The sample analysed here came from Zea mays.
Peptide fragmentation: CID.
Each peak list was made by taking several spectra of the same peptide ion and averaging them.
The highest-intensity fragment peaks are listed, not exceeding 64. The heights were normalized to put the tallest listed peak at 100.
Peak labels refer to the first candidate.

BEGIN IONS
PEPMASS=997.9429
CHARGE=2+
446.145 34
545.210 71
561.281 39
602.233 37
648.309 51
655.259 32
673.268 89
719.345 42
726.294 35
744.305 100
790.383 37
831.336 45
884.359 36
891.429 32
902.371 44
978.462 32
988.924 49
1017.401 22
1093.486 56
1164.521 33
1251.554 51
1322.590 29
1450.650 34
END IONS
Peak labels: 561.281: y5, 648.309: y6, 719.345: y7, 790.383: y8, 891.429: y9, 978.462: y10, 1093.486: y11, 1164.521: y12, 1251.554: y13, 1322.590: y14, 1450.650: y16, 446.145: b5, 545.210: b6, 602.233: b7, 673.268: b8, 744.305: b9, 831.336: b10, 902.371: b11, 1017.401: b12, 655.259: b8-H2O, 726.294: b9-H2O, 884.359: b11-H2O, 988.924: precursor-H2O^2+
Putative peptide: AGSDDVGAASAN(+0.98)STAASGEDLK - confident
Calculated mass: 1993.8712 Da
Intensity explained: 100%
Bonds covered: 13 of 21
Order not fixed by the main ion series: A1-D5, G18-K22